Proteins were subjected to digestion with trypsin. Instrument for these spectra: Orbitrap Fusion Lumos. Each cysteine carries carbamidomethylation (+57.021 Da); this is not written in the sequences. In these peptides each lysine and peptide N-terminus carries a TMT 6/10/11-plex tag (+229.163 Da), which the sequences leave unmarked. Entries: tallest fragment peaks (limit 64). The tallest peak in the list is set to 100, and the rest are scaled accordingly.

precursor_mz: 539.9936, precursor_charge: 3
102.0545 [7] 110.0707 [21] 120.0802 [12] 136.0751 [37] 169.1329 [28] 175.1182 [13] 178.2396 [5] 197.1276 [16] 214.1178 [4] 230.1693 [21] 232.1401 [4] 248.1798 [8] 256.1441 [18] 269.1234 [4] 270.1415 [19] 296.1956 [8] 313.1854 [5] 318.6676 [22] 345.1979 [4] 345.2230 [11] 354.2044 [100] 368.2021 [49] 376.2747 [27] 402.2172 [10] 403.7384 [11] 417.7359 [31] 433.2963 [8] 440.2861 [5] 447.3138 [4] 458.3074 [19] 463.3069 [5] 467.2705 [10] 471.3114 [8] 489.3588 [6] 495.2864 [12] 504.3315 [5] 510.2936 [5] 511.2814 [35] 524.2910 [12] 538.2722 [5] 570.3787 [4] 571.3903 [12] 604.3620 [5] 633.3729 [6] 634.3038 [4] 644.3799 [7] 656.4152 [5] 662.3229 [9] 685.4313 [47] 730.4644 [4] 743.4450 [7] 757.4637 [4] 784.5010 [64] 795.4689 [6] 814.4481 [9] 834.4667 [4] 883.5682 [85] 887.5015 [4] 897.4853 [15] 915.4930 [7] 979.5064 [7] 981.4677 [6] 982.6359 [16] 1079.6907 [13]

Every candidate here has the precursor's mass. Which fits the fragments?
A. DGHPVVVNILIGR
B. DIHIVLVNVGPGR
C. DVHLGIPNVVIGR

A fits best.

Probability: 0.99
Matched peaks: imm H = 110.0707, internal PV-28 = 169.1329, y1 = 175.1182, internal PV = 197.1276, internal VN = 214.1178, tag ion = 230.1693, y2 = 232.1401, b3^2 = 270.1415, internal PVV = 296.1956, internal VVN = 313.1854, b4^2 = 318.6676, b1 = 345.1979, y3 = 345.2230, b5^2 = 368.2021, b2 = 402.2172, b6^2 = 417.7359, internal VNIL = 440.2861, y4 = 458.3074, b7^2 = 467.2705, a3 = 511.2814, b8^2 = 524.2910, y5 = 571.3903, y6 = 685.4313, y7 = 784.5010, b6 = 834.4667, y8 = 883.5682, y9 = 982.6359, y10 = 1079.6907